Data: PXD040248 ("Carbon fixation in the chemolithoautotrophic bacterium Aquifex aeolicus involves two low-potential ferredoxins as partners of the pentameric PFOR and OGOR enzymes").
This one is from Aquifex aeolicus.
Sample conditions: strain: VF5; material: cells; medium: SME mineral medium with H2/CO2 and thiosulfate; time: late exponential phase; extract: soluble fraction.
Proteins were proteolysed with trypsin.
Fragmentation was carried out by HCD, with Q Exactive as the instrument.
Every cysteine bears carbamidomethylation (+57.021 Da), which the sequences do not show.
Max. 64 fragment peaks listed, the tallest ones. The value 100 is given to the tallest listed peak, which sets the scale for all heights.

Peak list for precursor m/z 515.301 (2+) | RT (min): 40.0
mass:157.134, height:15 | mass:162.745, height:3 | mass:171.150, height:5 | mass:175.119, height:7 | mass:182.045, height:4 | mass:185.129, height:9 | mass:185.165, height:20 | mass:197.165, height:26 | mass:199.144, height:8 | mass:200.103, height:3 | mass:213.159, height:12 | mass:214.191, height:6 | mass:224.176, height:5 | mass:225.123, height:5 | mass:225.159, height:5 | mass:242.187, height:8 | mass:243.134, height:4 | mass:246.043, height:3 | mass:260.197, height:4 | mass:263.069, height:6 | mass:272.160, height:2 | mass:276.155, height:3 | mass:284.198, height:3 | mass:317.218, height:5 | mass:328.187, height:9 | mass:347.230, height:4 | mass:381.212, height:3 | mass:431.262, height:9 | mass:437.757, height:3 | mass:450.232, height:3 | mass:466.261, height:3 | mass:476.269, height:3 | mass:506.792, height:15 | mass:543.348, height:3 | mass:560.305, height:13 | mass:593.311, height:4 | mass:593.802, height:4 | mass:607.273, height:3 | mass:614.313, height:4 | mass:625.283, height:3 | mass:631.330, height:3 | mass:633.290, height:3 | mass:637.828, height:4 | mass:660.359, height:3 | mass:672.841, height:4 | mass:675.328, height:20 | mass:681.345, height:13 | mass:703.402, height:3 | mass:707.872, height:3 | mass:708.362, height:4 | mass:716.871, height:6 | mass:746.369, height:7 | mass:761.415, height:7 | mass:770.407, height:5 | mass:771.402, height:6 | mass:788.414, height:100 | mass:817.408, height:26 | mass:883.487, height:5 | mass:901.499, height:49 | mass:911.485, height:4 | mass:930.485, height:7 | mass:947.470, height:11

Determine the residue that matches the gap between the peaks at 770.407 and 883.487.
Subtraction gives 113.080, which matches the residue mass of leucine or isoleucine (L/I) (113.084).

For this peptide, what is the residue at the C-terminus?
Lysine, i.e. K.

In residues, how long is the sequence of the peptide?
Peptide length = 9 residues.

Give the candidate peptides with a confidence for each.
1) KILDENGLK - 0.99

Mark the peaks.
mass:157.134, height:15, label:unknown | mass:162.745, height:3, label:unknown | mass:171.150, height:5, label:unknown | mass:175.119, height:7, label:unknown | mass:182.045, height:4, label:unknown | mass:185.129, height:9, label:unknown | mass:185.165, height:20, label:unknown | mass:197.165, height:26, label:unknown | mass:199.144, height:8, label:unknown | mass:200.103, height:3, label:unknown | mass:213.159, height:12, label:unknown | mass:214.191, height:6, label:a(2) | mass:224.176, height:5, label:b(2)-H2O | mass:225.123, height:5, label:unknown | mass:225.159, height:5, label:b(2)-NH3 | mass:242.187, height:8, label:b(2) | mass:243.134, height:4, label:unknown | mass:246.043, height:3, label:unknown | mass:260.197, height:4, label:y(2) | mass:263.069, height:6, label:unknown | mass:272.160, height:2, label:unknown | mass:276.155, height:3, label:unknown | mass:284.198, height:3, label:unknown | mass:317.218, height:5, label:y(3) | mass:328.187, height:9, label:unknown | mass:347.230, height:4, label:unknown | mass:381.212, height:3, label:unknown | mass:431.262, height:9, label:y(4) | mass:437.757, height:3, label:unknown | mass:450.232, height:3, label:unknown | mass:466.261, height:3, label:unknown | mass:476.269, height:3, label:unknown | mass:506.792, height:15, label:prec-NH3++ | mass:543.348, height:3, label:unknown | mass:560.305, height:13, label:y(5) | mass:593.311, height:4, label:unknown | mass:593.802, height:4, label:unknown | mass:607.273, height:3, label:unknown | mass:614.313, height:4, label:unknown | mass:625.283, height:3, label:unknown | mass:631.330, height:3, label:unknown | mass:633.290, height:3, label:unknown | mass:637.828, height:4, label:unknown | mass:660.359, height:3, label:unknown | mass:672.841, height:4, label:unknown | mass:675.328, height:20, label:y(6) | mass:681.345, height:13, label:unknown | mass:703.402, height:3, label:unknown | mass:707.872, height:3, label:unknown | mass:708.362, height:4, label:unknown | mass:716.871, height:6, label:unknown | mass:746.369, height:7, label:unknown | mass:761.415, height:7, label:unknown | mass:770.407, height:5, label:b(7) | mass:771.402, height:6, label:unknown | mass:788.414, height:100, label:y(7) | mass:817.408, height:26, label:unknown | mass:883.487, height:5, label:b(8) | mass:901.499, height:49, label:y(8) | mass:911.485, height:4, label:unknown | mass:930.485, height:7, label:unknown | mass:947.470, height:11, label:unknown
Looks chimeric with: LASAQKEDVQESIK (3+, m/z 515.94): 185.129 b(2), 272.160 b(3), 347.230 y(3), 476.269 y(4), 703.402 y(6), 947.470 y(8)